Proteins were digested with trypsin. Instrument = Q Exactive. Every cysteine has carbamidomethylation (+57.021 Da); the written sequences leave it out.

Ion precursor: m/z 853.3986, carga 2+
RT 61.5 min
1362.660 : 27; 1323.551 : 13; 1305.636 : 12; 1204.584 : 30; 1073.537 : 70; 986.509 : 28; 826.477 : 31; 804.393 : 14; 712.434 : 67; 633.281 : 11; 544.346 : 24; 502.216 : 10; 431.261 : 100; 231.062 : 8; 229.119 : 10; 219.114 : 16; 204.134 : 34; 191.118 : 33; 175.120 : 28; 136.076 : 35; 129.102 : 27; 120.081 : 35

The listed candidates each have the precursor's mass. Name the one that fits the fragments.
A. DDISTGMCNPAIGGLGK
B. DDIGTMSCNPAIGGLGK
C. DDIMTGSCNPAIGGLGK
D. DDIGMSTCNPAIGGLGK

Answer B: DDIGTMSCNPAIGGLGK. Matches among the b and y ions: 8 for A, 12 for B, 9 for C and 9 for D.

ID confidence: very strong, 99%
Peak annotations: {"y2": 204.134, "y5": 431.261, "y6": 544.346, "y8": 712.434, "y9": 826.477, "y10": 986.509, "y11": 1073.537, "y12": 1204.584, "y13": 1305.636, "y14": 1362.660, "b2": 231.062, "b5": 502.216, "y1-H2O": 129.102, "DI internal": 229.119}